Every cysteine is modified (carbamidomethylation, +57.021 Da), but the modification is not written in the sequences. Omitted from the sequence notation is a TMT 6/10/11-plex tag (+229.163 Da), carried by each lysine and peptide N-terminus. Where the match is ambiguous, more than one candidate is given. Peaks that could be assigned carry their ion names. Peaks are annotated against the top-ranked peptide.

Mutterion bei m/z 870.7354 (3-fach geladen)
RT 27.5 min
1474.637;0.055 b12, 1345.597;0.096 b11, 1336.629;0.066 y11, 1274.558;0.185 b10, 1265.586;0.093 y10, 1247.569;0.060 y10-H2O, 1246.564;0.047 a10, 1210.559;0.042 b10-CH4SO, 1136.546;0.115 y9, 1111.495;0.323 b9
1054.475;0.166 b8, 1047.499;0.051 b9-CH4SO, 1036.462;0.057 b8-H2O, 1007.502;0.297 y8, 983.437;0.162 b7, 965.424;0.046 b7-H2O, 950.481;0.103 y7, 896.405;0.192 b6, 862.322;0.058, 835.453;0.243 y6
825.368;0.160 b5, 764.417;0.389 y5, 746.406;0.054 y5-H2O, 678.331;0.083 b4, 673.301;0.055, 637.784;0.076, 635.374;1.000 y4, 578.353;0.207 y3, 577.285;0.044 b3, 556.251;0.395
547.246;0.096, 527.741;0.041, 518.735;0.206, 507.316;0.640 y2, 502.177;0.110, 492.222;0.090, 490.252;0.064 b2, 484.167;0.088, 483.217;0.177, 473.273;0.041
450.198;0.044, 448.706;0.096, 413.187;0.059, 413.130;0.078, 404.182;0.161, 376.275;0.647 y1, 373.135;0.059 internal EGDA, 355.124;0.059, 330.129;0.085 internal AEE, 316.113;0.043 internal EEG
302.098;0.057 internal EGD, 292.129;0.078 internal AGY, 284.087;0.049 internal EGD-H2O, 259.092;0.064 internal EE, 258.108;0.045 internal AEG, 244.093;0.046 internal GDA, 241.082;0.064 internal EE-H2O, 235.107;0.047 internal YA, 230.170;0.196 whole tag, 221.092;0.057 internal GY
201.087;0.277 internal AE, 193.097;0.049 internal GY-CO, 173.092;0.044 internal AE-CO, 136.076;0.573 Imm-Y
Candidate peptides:
1. MESTM[Oxidation]ASAGYAEEGDAEGAMK (confident)
Modified residues: oxidation on M5
Molecular formula: C101[13C]8H174N24[15N]2O41S3
Calculated monoisotopic mass: 2609.1701 Da
Explained intensity: 80%
Bonds covered: 19 of 20
Precursor neutral mass: 2609.184 Da
Residues the ladder does not order: M1-E2

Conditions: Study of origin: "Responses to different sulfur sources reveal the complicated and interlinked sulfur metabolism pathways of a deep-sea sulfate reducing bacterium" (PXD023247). The sample originates from Oceanidesulfovibrio marinus. The sample: run type: fraction series; strain: CS1; material: cells. Digested with trypsin. Fragmentation was carried out by HCD, with Q Exactive Plus as the instrument.